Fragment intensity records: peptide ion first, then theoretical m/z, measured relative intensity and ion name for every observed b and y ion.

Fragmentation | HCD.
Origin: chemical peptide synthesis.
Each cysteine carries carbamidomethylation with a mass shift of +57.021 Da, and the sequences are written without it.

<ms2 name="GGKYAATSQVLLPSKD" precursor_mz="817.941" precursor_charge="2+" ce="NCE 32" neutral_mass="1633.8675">
<mzs>243.145 262.140 349.172 406.208 432.714 446.225 477.246 482.248 548.283 559.309 649.330 672.393 736.362 760.920 771.461 864.421 899.520 963.489 986.552 1076.573 1087.599 1158.636 1189.658 1229.674 1392.737</mzs>
<intensities>11 19 11 22 1 100 14 2 12 23 6 8 2 2 3 5 2 9 7 14 11 12 17 14 7</intensities>
<annotation>"b3" "y2" "y3" "b4" "b9++" "y4" "b5" "b10++" "b6" "y5" "b7" "y6" "b8" "y14++" "y7" "b9" "y8" "b10" "y9" "b11" "y10" "y11" "b12" "y12" "y13"</annotation>
</ms2>

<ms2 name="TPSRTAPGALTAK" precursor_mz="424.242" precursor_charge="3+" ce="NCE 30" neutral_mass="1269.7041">
<mzs>147.113 199.108 218.150 221.624 272.148 307.666 319.198 329.200 384.704 420.222 432.282 442.241 476.764 493.293 503.319 536.809 543.289 560.340 585.336 614.326 657.393 728.430 768.400 839.437 952.521</mzs>
<intensities>27 6 26 5 8 11 31 65 1 3 14 5 7 7 10 77 9 55 100 35 55 1 4 10 8</intensities>
<annotation>"y1" "b2" "y2" "b4++" "b5++" "b6++" "y3" "y7++" "b8++" "b9++" "y4" "b4" "b10++" "y10++" "y5" "y11++" "b5" "y6" "y12++" "b6" "y7" "y8" "b8" "b9" "b10"</annotation>
</ms2>

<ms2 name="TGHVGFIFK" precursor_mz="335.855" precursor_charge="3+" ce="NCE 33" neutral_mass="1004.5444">
<mzs>147.113 294.181 296.135 395.204 407.265 424.245 452.225 599.294 611.355 710.424</mzs>
<intensities>100 79 34 7 11 6 13 7 18 8</intensities>
<annotation>"y1" "y2" "b3" "b4" "y3" "y7++" "b5" "b6" "y5" "y6"</annotation>
</ms2>